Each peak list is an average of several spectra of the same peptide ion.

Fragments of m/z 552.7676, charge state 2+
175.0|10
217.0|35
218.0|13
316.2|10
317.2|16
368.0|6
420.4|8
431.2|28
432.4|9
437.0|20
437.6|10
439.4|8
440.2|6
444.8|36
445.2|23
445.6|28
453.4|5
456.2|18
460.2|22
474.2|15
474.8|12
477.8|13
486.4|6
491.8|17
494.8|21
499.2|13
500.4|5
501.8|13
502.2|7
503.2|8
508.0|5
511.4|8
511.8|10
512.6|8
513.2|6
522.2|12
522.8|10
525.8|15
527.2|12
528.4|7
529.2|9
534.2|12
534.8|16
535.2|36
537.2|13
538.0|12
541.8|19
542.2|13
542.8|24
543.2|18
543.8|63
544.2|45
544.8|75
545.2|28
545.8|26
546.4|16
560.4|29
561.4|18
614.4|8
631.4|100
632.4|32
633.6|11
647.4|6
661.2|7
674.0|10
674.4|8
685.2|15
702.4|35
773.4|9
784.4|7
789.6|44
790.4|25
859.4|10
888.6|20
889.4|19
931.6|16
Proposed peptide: SEVSAAEQQR
Posterior probability: 0.99
Modifications: none
Formula: C43H73N15O19
Matched intensity: 39%
Backbone bonds with an ion: 7 of 9
Order not fixed by the main ion series: S1-E2
Peak labels: y(1) at 175.0, b(2) at 217.0, b(3) at 316.2, y(3) at 431.2, y(3) M+1 at 432.4, y(8)++ at 444.8, b(5)-H2O at 456.2, b(5) at 474.2, b(6)-H2O at 527.2, precursor-H2O++ at 543.8, y(4) at 560.4, y(5) at 631.4, y(5) M+1 at 632.4, b(7) at 674.4, y(6) at 702.4, b(8)-H2O at 784.4, y(7) at 789.6, y(7) M+1 at 790.4, y(8) at 888.6

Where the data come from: The sample was sourced from Danio rerio. The peptide ions were fragmented by CID. Low-resolution MS/MS; allow 0.5 m/z on fragment masses.